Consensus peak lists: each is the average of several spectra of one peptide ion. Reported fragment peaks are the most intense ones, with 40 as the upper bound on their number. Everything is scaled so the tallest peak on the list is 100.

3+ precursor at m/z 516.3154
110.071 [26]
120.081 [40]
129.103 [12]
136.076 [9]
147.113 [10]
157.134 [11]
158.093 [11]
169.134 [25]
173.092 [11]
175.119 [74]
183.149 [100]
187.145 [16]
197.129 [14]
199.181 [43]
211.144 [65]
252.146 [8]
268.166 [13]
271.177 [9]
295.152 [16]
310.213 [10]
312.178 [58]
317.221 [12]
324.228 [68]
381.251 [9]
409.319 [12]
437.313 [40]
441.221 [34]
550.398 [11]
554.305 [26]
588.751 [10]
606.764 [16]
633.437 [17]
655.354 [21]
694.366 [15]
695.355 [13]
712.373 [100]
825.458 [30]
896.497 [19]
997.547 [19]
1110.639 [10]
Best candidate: PILLLTALGTIEHR (0.99)
PTMs: none
Formula: C71H123N19O19
Monoisotopic mass: 1545.9243 Da
Intensity explained: 73%
Cleavages seen: 12 of 13
Taxon: Escherichia coli
Order not fixed by the main ion series: P1-I2
What each peak is: {"y6": 712.373, "a2": 183.149, "y1": 175.119, "b3": 324.228, "b2": 211.144, "y2": 312.178, "b4": 437.313, "y3": 441.221, "y7": 825.458, "y4": 554.305, "imm H": 110.071, "y5": 655.354, "y9": 997.547, "y8": 896.497, "b6-H2O": 633.437, "y2-NH3": 295.152, "y6-H2O": 694.366, "a4": 409.319, "y1-NH3": 158.093, "int TA": 173.092, "b5": 550.398}

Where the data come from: Sample origin: Escherichia coli. Fragmentation used: HCD.